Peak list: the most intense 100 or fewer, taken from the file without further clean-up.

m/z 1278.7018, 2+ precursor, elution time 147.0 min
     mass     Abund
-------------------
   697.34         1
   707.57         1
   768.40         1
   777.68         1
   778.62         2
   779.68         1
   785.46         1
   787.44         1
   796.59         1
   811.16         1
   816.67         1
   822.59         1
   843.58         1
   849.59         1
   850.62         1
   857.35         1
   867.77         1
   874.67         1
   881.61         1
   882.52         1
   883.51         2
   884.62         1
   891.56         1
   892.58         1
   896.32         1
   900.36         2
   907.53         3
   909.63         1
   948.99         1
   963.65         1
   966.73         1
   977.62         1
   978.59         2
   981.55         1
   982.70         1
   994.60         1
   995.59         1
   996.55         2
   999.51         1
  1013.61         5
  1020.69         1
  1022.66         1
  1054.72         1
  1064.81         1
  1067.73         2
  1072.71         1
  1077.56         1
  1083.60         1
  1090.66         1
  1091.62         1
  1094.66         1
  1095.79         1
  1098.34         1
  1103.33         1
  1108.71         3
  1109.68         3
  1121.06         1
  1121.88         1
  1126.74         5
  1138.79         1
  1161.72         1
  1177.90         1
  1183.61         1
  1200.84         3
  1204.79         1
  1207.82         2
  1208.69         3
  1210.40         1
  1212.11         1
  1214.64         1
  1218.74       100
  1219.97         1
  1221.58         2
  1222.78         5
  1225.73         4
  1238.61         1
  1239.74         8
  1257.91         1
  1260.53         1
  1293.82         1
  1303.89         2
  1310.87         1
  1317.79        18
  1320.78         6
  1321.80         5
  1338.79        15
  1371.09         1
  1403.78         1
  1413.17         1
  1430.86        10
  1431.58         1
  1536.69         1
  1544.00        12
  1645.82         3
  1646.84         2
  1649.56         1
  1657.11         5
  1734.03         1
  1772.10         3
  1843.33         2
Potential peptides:
  ISGDVAGNADILLVPTIEAGNILYK 90%
Modifications: none | Formula: C115H190N28O37 | Theoretical neutral mass: 2555.3847 Da | Error: +1.7 ppm | Intensity explained: 69% | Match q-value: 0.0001 | From protein: Probable phosphate butyryltransferase (yqiS, P54530) | Position in protein: 226-250 | Organism: Bacillus subtilis | Neutral mass: 2555.389 Da | Stretches of unproven order: I1-A9, P15-I17, A19-K25
Assigned peaks: 778.62 y7; 907.53 y8; 1218.74 y11; 1317.79 y12; 1430.86 y13; 1544.00 y14; 1657.11 y15; 1772.10 y16; 1013.61 b11; 1126.74 b12; 1239.74 b13; 1338.79 b14; 1200.84 y11-H2O; 996.55 b11-NH3; 1108.71 b12-H2O; 1221.58 b13-H2O; 1320.78 b14-H2O; 779.68 y7 isotope

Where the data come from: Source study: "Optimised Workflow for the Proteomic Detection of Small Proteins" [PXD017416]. The origin of the sample is Bacillus subtilis subsp. subtilis str. 168. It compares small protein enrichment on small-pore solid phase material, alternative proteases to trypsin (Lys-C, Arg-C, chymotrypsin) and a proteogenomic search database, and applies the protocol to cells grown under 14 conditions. Recorded for this sample: strain: 168 trp+; material: cells; extract: trypsin digest; method: LTQ Orbitrap Elite, CID. The digest was prepared with trypsin. The fragments were produced by CID. The fragment scans are low resolution (about ±0.5 m/z).